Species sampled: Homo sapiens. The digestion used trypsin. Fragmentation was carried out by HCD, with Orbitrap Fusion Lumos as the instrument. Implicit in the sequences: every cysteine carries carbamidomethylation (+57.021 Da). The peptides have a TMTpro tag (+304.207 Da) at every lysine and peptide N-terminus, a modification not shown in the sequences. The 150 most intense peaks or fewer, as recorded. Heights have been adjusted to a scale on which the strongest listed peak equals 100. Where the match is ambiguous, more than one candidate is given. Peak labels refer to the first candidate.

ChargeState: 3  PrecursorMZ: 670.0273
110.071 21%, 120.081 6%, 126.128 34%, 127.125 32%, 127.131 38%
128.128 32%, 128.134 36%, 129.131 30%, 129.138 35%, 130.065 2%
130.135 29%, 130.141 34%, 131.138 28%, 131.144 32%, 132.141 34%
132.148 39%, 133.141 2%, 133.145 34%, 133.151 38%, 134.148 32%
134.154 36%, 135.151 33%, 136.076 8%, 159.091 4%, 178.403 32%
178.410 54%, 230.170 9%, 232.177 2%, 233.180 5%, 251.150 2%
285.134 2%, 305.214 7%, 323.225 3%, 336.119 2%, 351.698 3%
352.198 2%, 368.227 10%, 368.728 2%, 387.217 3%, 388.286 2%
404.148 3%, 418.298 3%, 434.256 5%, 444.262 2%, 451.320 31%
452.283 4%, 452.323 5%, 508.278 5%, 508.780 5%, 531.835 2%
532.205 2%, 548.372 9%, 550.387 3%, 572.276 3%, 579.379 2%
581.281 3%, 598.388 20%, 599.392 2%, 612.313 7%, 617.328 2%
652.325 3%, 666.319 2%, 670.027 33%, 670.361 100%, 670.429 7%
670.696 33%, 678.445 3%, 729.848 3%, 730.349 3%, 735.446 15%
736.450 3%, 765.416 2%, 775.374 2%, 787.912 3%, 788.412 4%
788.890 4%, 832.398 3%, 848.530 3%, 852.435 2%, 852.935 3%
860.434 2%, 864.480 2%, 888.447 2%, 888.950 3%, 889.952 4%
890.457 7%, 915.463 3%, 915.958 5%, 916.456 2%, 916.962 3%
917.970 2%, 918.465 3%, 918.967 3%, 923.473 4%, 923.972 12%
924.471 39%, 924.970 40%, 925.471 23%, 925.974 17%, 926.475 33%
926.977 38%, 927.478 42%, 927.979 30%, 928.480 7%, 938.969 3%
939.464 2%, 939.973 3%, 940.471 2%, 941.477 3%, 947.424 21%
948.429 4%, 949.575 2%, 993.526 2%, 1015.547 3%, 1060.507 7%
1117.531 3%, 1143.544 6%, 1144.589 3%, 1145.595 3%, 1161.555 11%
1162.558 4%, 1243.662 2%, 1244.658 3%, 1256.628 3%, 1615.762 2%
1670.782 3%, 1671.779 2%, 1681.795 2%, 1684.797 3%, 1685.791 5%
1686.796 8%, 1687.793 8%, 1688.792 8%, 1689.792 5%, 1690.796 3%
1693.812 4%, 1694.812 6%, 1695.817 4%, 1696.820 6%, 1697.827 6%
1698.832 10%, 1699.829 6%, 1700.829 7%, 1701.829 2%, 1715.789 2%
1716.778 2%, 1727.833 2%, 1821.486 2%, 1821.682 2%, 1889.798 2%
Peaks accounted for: 451.320 y1 +K, 550.387 y2 +V, 678.445 y3 +Q, 1015.547 y5 +WE[Cation:Na], 508.278 y5(2+), 1144.589 y6 +E, 1243.662 y7 +V, 787.912 y10(2+) +SML, 434.256 b1 +E, 652.325 b3 +SM, 765.416 b4 +L, 864.480 b5 +V, 993.526 b6 +E, 670.027 precursor(3+), 159.091 Imm-W, 305.214 whole tag, 126.128 tag reporter, 127.125 tag reporter, 127.131 tag reporter, 128.128 tag reporter, 128.134 tag reporter, 129.131 tag reporter, 129.138 tag reporter, 130.135 tag reporter, 130.141 tag reporter, 131.138 tag reporter, 131.144 tag reporter, 132.141 tag reporter, 132.148 tag reporter, 133.141 tag reporter, 133.145 tag reporter, 133.151 tag reporter, 134.148 tag reporter, 134.154 tag reporter, 135.151 tag reporter, 452.323 y1 iso1, 508.780 y5(2+) iso1, 788.412 y10(2+) iso1, 1145.595 y6 iso1, 1244.658 y7 iso1
Best match: ESMLVEWEQVK plus a sodium ion in place of a proton (+21.982 Da), site not determined
Estimated confidence: 40%
Observed mass: 2007.060 Da